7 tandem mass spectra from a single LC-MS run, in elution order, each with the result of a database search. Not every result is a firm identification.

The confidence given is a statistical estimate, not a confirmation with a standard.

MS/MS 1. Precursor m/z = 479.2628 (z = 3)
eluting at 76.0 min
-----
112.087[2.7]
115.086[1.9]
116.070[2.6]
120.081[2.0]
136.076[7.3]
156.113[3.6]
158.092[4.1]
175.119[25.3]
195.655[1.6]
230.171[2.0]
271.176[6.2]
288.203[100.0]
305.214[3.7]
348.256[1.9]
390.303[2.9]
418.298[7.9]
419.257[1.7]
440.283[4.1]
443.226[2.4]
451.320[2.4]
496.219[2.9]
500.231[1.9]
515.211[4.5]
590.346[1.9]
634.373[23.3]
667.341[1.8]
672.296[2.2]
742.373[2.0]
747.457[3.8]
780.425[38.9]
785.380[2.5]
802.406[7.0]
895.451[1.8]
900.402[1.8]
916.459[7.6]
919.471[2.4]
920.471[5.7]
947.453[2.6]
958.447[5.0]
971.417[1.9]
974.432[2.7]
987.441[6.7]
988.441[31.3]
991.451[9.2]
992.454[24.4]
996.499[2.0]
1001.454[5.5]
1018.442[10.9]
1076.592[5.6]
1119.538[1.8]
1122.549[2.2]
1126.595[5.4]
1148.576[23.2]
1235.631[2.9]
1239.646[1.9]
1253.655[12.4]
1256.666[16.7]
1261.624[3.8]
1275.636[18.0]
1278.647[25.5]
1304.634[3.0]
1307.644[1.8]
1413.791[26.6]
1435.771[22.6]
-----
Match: no confident match

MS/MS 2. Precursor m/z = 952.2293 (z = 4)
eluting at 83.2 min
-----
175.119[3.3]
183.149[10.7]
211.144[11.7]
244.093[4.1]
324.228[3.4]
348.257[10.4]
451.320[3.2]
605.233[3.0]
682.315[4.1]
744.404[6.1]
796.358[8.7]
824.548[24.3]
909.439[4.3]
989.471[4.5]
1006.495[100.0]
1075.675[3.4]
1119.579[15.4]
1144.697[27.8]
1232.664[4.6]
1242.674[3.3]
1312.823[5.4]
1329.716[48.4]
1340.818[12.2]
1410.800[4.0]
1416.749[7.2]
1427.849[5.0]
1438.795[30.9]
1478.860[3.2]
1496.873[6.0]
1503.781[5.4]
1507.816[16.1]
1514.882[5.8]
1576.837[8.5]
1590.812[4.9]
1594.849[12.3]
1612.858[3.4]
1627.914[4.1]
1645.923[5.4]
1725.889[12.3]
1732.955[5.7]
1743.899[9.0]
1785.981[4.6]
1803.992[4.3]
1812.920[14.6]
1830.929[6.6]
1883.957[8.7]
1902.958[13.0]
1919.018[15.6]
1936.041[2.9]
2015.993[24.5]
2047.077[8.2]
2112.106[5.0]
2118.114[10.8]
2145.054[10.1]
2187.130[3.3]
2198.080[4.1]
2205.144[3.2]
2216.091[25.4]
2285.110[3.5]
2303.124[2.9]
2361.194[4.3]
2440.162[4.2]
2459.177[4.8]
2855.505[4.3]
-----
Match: (tmtpro)-SK(tmtpro)PPGS(ph)PVSSMSADQASSSPLLPLNSGEFSR
P(correct): 0.98
Lower-ranked matches: none in contention
Fragment ions:
-----
175.119[3.3] y1+
183.149[10.7] internal PL-CO
211.144[11.7] internal PL
244.093[4.1] internal DQ
324.228[3.4] internal PLL
348.257[10.4] ?
451.320[3.2] ?
605.233[3.0] internal PGS(ph)PVS
682.315[4.1] y6+
744.404[6.1] ?
796.358[8.7] y7+
824.548[24.3] b2+
909.439[4.3] y8+
989.471[4.5] y9-NH3+
1006.495[100.0] y9+
1075.675[3.4] b5+
1119.579[15.4] y10+
1144.697[27.8] b6-H3PO4+
1232.664[4.6] y11+
1242.674[3.3] b6+
1312.823[5.4] ?
1329.716[48.4] y12+
1340.818[12.2] b8-H3PO4+
1410.800[4.0] a8+
1416.749[7.2] y13+
1427.849[5.0] b9-H3PO4+
1438.795[30.9] b8+
1478.860[3.2] ?
1496.873[6.0] ?
1503.781[5.4] y14+
1507.816[16.1] b9-H2O+
1514.882[5.8] b10-H3PO4+
1576.837[8.5] ?
1590.812[4.9] y15+
1594.849[12.3] b10-H2O+
1612.858[3.4] b10+
1627.914[4.1] ?
1645.923[5.4] b11-H3PO4+
1725.889[12.3] b11-H2O+
1732.955[5.7] b12-H3PO4+
1743.899[9.0] b11+
1785.981[4.6] ?
1803.992[4.3] b13-H3PO4+
1812.920[14.6] b12-H2O+
1830.929[6.6] b12+
1883.957[8.7] b13-H2O+
1902.958[13.0] ?
1919.018[15.6] b14-H3PO4+
1936.041[2.9] ?
2015.993[24.5] ?
2047.077[8.2] b15-H3PO4+
2112.106[5.0] ?
2118.114[10.8] b16-H3PO4+
2145.054[10.1] b15+
2187.130[3.3] ?
2198.080[4.1] b16-H2O+
2205.144[3.2] b17-H3PO4+
2216.091[25.4] b16+
2285.110[3.5] b17-H2O+
2303.124[2.9] b17+
2361.194[4.3] ?
2440.162[4.2] ?
2459.177[4.8] b19-H2O+
2855.505[4.3] ?
-----

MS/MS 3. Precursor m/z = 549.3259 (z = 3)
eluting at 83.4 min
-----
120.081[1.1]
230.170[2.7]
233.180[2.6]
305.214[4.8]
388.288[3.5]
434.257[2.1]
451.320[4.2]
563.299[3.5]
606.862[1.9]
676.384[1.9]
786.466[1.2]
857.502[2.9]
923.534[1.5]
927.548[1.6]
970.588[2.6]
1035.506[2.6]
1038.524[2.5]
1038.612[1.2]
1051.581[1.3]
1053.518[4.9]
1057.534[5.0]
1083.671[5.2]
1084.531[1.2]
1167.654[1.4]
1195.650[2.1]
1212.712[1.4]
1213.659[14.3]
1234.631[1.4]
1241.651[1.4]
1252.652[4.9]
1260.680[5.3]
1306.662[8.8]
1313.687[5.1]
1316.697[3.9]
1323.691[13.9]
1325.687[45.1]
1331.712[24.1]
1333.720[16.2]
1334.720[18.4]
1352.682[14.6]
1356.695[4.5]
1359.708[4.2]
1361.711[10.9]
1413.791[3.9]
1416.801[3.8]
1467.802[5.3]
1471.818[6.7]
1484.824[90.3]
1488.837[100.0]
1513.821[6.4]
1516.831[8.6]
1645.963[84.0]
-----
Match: (tmtpro)-EEILAALEK(tmtpro) with a sodium ion in place of a proton (+21.982 Da) (unlocalised)
P(correct): 0.40
Lower-ranked matches: none in contention
Fragment ions:
-----
120.081[1.1] ?
230.170[2.7] ?
233.180[2.6] ?
305.214[4.8] cleaved tag
388.288[3.5] ?
434.257[2.1] b1+
451.320[4.2] y1+
563.299[3.5] b2+
606.862[1.9] y8++
676.384[1.9] b3+
786.466[1.2] y4+
857.502[2.9] y5+
923.534[1.5] ?
927.548[1.6] ?
970.588[2.6] y6+
1035.506[2.6] ?
1038.524[2.5] ?
1038.612[1.2] ?
1051.581[1.3] ?
1053.518[4.9] ?
1057.534[5.0] ?
1083.671[5.2] y7+
1084.531[1.2] ?
1167.654[1.4] a8+
1195.650[2.1] b8+
1212.712[1.4] y8+
1213.659[14.3] ?
1234.631[1.4] ?
1241.651[1.4] ?
1252.652[4.9] ?
1260.680[5.3] ?
1306.662[8.8] ?
1313.687[5.1] ?
1316.697[3.9] ?
1323.691[13.9] ?
1325.687[45.1] ?
1331.712[24.1] ?
1333.720[16.2] ?
1334.720[18.4] ?
1352.682[14.6] ?
1356.695[4.5] ?
1359.708[4.2] ?
1361.711[10.9] ?
1413.791[3.9] ?
1416.801[3.8] ?
1467.802[5.3] ?
1471.818[6.7] ?
1484.824[90.3] ?
1488.837[100.0] ?
1513.821[6.4] ?
1516.831[8.6] ?
1645.963[84.0] p+
-----

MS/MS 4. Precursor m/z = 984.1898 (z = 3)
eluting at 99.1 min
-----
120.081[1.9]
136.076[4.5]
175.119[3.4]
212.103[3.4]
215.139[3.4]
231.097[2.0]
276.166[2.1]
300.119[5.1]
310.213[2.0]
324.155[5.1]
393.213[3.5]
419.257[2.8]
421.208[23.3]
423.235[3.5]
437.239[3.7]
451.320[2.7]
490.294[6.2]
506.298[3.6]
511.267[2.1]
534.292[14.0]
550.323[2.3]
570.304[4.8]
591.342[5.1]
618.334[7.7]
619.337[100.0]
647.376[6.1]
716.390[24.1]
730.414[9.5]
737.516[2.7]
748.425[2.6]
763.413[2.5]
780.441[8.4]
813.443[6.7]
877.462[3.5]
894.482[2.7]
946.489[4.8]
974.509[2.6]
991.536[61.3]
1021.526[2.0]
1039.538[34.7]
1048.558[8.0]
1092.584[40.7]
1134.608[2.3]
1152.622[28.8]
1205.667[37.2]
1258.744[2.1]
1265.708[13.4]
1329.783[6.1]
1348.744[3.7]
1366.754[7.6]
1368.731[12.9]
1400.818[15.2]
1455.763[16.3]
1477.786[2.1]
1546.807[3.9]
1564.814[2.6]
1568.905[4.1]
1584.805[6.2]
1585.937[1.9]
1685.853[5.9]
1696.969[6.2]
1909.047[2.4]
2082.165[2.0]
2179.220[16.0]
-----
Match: (tmtpro)-NAEPPPELLTESYITPNPIFFTR
P(correct): 0.99
Lower-ranked matches: none in contention
Fragment ions:
-----
120.081[1.9] immonium F
136.076[4.5] immonium Y
175.119[3.4] y1+
212.103[3.4] internal PN
215.139[3.4] internal LT
231.097[2.0] internal TE
276.166[2.1] y2+
300.119[5.1] ?
310.213[2.0] ?
324.155[5.1] internal EPP
393.213[3.5] ?
419.257[2.8] b1+
421.208[23.3] internal EPPP
423.235[3.5] y3+
437.239[3.7] internal PPEL
451.320[2.7] ?
490.294[6.2] b2+
506.298[3.6] ?
511.267[2.1] ?
534.292[14.0] internal PPPEL
550.323[2.3] internal PPELL
570.304[4.8] y4+
591.342[5.1] a3+
618.334[7.7] ?
619.337[100.0] b3+
647.376[6.1] internal PPPELL
716.390[24.1] b4+
730.414[9.5] ?
737.516[2.7] ?
748.425[2.6] ?
763.413[2.5] y6-NH3+
780.441[8.4] y6+
813.443[6.7] b5+
877.462[3.5] y7-NH3+
894.482[2.7] y7+
946.489[4.8] ?
974.509[2.6] y8-NH3+
991.536[61.3] y8+
1021.526[2.0] b7-H2O+
1039.538[34.7] b7+
1048.558[8.0] ?
1092.584[40.7] y9+
1134.608[2.3] b8-H2O+
1152.622[28.8] b8+
1205.667[37.2] y10+
1258.744[2.1] ?
1265.708[13.4] b9+
1329.783[6.1] ?
1348.744[3.7] b10-H2O+
1366.754[7.6] b10+
1368.731[12.9] y11+
1400.818[15.2] ?
1455.763[16.3] y12+
1477.786[2.1] b11-H2O+
1546.807[3.9] ?
1564.814[2.6] b12-H2O+
1568.905[4.1] ?
1584.805[6.2] y13+
1585.937[1.9] ?
1685.853[5.9] y14+
1696.969[6.2] ?
1909.047[2.4] ?
2082.165[2.0] ?
2179.220[16.0] ?
-----

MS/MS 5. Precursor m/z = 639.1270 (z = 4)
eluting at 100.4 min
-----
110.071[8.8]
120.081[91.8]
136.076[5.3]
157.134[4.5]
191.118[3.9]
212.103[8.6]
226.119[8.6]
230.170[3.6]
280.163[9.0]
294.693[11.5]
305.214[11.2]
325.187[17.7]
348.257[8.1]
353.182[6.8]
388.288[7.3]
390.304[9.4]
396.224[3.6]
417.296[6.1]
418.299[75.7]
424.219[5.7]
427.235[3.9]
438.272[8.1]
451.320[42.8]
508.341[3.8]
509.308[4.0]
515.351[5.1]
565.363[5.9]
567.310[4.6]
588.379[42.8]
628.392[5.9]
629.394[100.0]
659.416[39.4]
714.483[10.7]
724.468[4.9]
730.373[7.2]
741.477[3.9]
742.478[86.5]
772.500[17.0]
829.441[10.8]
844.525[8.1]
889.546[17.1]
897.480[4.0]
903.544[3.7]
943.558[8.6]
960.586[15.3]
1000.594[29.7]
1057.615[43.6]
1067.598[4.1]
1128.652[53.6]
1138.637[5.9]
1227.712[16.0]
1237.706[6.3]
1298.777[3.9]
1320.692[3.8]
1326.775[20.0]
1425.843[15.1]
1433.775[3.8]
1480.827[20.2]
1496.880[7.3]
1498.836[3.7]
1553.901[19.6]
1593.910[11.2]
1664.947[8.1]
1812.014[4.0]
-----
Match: (tmtpro)-IPNIFAIGD(-h2o)VVAGPMLAHK(tmtpro)
P(correct): 0.65
Lower-ranked matches: none in contention
Fragment ions:
-----
110.071[8.8] immonium H
120.081[91.8] immonium F
136.076[5.3] ?
157.134[4.5] ?
191.118[3.9] ?
212.103[8.6] internal PN
226.119[8.6] internal AGP
230.170[3.6] ?
280.163[9.0] ?
294.693[11.5] y2++
305.214[11.2] cleaved tag
325.187[17.7] internal PNI
348.257[8.1] ?
353.182[6.8] internal GD(-h2o)VV
388.288[7.3] ?
390.304[9.4] a1+
396.224[3.6] ?
417.296[6.1] ?
418.299[75.7] b1+
424.219[5.7] ?
427.235[3.9] ?
438.272[8.1] ?
451.320[42.8] y1+
508.341[3.8] ?
509.308[4.0] ?
515.351[5.1] b2+
565.363[5.9] ?
567.310[4.6] ?
588.379[42.8] y2+
628.392[5.9] ?
629.394[100.0] b3+
659.416[39.4] y3+
714.483[10.7] a4+
724.468[4.9] b4-H2O+
730.373[7.2] ?
741.477[3.9] ?
742.478[86.5] b4+
772.500[17.0] y4+
829.441[10.8] ?
844.525[8.1] ?
889.546[17.1] b5+
897.480[4.0] ?
903.544[3.7] y5+
943.558[8.6] b6-NH3+
960.586[15.3] b6+
1000.594[29.7] y6+
1057.615[43.6] y7+
1067.598[4.1] ?
1128.652[53.6] y8+
1138.637[5.9] ?
1227.712[16.0] b9+
1237.706[6.3] ?
1298.777[3.9] a10+
1320.692[3.8] ?
1326.775[20.0] b10+
1425.843[15.1] b11+
1433.775[3.8] ?
1480.827[20.2] y12+
1496.880[7.3] b12+
1498.836[3.7] ?
1553.901[19.6] b13+
1593.910[11.2] y13+
1664.947[8.1] y14+
1812.014[4.0] y15+
-----

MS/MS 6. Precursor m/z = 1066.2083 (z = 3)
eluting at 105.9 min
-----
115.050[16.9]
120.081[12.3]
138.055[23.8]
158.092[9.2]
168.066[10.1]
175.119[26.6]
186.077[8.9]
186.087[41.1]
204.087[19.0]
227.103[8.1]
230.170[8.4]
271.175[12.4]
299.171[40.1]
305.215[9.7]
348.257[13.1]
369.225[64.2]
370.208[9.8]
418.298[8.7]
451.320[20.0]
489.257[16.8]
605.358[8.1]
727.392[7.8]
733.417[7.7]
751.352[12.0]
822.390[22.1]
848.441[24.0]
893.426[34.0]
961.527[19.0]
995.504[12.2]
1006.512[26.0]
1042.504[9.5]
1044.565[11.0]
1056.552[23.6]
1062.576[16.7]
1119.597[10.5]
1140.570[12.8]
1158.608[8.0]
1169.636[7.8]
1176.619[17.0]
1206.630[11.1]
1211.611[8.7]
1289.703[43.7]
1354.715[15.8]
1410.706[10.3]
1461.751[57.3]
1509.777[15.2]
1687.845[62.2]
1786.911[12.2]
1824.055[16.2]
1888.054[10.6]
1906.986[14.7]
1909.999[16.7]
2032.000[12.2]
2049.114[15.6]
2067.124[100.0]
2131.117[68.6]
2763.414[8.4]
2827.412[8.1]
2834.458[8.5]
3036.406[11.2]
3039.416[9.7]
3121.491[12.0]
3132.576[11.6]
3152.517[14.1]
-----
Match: (tmtpro)-ATQQDLTNLFEEFGQIESINMIPPR isolated at M+1
P(correct): 0.80
Lower-ranked matches: (tmtpro)-ATQQDLTNLFEEFGQ(deam)IESINMIPPR, 0.10
The extra dalton could be deamidation or an isotope peak.
Fragment ions for the first candidate:
-----
115.050[16.9] ?
120.081[12.3] immonium F
138.055[23.8] ?
158.092[9.2] y1-NH3+
168.066[10.1] ?
175.119[26.6] y1+
186.077[8.9] ?
186.087[41.1] ?
204.087[19.0] ?
227.103[8.1] ?
230.170[8.4] ?
271.175[12.4] ?
299.171[40.1] internal GQI
305.215[9.7] cleaved tag
348.257[13.1] a1+
369.225[64.2] y3+
370.208[9.8] ?
418.298[8.7] ?
451.320[20.0] ?
489.257[16.8] ?
605.358[8.1] b3+
727.392[7.8] y6+
733.417[7.7] b4+
751.352[12.0] ?
822.390[22.1] ?
848.441[24.0] b5+
893.426[34.0] ?
961.527[19.0] b6+
995.504[12.2] ?
1006.512[26.0] ?
1042.504[9.5] ?
1044.565[11.0] b7-H2O+
1056.552[23.6] y9+
1062.576[16.7] b7+
1119.597[10.5] ?
1140.570[12.8] ?
1158.608[8.0] b8-H2O+
1169.636[7.8] y10+
1176.619[17.0] b8+
1206.630[11.1] ?
1211.611[8.7] ?
1289.703[43.7] b9+
1354.715[15.8] y12+
1410.706[10.3] y24++
1461.751[57.3] ?
1509.777[15.2] ?
1687.845[62.2] ?
1786.911[12.2] ?
1824.055[16.2] ?
1888.054[10.6] ?
1906.986[14.7] ?
1909.999[16.7] ?
2032.000[12.2] ?
2049.114[15.6] ?
2067.124[100.0] ?
2131.117[68.6] ?
2763.414[8.4] ?
2827.412[8.1] b22+
2834.458[8.5] ?
3036.406[11.2] ?
3039.416[9.7] ?
3121.491[12.0] ?
3132.576[11.6] ?
3152.517[14.1] ?
-----

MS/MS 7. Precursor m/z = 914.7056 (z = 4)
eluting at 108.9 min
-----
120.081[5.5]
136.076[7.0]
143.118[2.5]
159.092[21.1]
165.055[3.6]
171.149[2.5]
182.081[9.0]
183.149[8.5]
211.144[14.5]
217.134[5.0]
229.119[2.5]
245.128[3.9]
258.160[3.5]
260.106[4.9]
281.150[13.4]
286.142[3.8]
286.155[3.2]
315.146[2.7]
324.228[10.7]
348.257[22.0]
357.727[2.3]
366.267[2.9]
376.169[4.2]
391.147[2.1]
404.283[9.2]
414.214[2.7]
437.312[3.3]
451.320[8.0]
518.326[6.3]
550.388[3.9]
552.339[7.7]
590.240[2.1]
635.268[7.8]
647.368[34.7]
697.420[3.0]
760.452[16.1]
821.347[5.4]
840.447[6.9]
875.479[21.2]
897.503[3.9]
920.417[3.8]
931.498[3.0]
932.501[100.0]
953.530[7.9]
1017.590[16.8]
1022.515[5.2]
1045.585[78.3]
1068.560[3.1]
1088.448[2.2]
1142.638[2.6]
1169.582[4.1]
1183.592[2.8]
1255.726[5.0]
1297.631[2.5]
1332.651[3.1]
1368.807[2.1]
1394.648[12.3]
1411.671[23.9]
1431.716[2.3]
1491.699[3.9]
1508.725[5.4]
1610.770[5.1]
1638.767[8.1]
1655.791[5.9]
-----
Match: (tmtpro)-VNELDGIPLILDSSNIDDNNPFMMQWVVY
P(correct): 0.90
Lower-ranked matches: none in contention
Fragment ions:
-----
120.081[5.5] immonium F
136.076[7.0] immonium Y
143.118[2.5] ?
159.092[21.1] immonium W
165.055[3.6] ?
171.149[2.5] ?
182.081[9.0] y1+
183.149[8.5] internal IP-CO
211.144[14.5] internal IP
217.134[5.0] internal PF-CO
229.119[2.5] internal LD
245.128[3.9] internal PF
258.160[3.5] internal WV-CO
260.106[4.9] internal MQ
281.150[13.4] y2+
286.142[3.8] internal LDG
286.155[3.2] internal WV
315.146[2.7] internal QW
324.228[10.7] internal IPL
348.257[22.0] ?
357.727[2.3] ?
366.267[2.9] ?
376.169[4.2] internal PFM
391.147[2.1] internal MMQ
404.283[9.2] b1+
414.214[2.7] internal QWV
437.312[3.3] internal IPLI
451.320[8.0] ?
518.326[6.3] b2+
550.388[3.9] ?
552.339[7.7] internal PLILD
590.240[2.1] ?
635.268[7.8] internal PFMMQ
647.368[34.7] b3+
697.420[3.0] ?
760.452[16.1] b4+
821.347[5.4] internal PFMMQW
840.447[6.9] ?
875.479[21.2] b5+
897.503[3.9] ?
920.417[3.8] ?
931.498[3.0] ?
932.501[100.0] b6+
953.530[7.9] ?
1017.590[16.8] a7+
1022.515[5.2] ?
1045.585[78.3] b7+
1068.560[3.1] ?
1088.448[2.2] ?
1142.638[2.6] b8+
1169.582[4.1] ?
1183.592[2.8] ?
1255.726[5.0] b9+
1297.631[2.5] ?
1332.651[3.1] ?
1368.807[2.1] b10+
1394.648[12.3] ?
1411.671[23.9] ?
1431.716[2.3] ?
1491.699[3.9] ?
1508.725[5.4] ?
1610.770[5.1] ?
1638.767[8.1] ?
1655.791[5.9] ?
-----

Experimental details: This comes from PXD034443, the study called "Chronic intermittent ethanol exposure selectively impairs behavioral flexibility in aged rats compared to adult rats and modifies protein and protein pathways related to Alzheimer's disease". The biological source of the sample is Rattus norvegicus. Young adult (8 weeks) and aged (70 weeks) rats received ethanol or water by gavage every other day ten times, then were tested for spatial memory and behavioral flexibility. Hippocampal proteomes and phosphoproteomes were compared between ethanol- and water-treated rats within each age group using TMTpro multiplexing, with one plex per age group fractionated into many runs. The digesting enzyme was trypsin. Source instrument: Q Exactive HF.